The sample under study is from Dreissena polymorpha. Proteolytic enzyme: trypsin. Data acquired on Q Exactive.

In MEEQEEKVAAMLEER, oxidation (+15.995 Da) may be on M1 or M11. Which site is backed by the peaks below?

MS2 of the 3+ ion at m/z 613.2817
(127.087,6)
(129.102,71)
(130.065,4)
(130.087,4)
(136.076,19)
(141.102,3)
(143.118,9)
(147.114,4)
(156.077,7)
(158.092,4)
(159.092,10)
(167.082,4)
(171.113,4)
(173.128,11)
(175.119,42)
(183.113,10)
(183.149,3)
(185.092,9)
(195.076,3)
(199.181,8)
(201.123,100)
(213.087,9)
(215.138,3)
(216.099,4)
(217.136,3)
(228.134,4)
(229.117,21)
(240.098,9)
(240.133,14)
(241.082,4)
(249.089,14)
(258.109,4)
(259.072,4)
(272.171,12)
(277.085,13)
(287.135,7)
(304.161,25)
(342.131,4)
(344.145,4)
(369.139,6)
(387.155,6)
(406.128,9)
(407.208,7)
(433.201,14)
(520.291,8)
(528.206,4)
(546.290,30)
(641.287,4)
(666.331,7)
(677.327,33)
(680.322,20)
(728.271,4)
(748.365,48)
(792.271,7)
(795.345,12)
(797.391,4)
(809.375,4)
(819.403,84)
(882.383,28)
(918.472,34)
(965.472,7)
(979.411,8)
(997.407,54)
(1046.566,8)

The signal assigned to y6 at 748.365, y7 at 819.403 and y8 at 918.472 is compatible with M1 and not with M11. The peptide is M[Oxidation]EEQEEKVAAMLEER; the site is M1.

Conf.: very high
Annotated peaks: y1-17 158.092 | y1 175.119 | b2-64 213.087 | a2 249.089 | b2-18 259.072 | b2 277.085 | y2-17 287.135 | y2 304.161 | b3-64 342.131 | b3 406.128 | y3 433.201 | y4 546.290 | y5 677.327 | b6-64 728.271 | y6 748.365 | b6 792.271 | y7 819.403 | y8 918.472 | y9 1046.566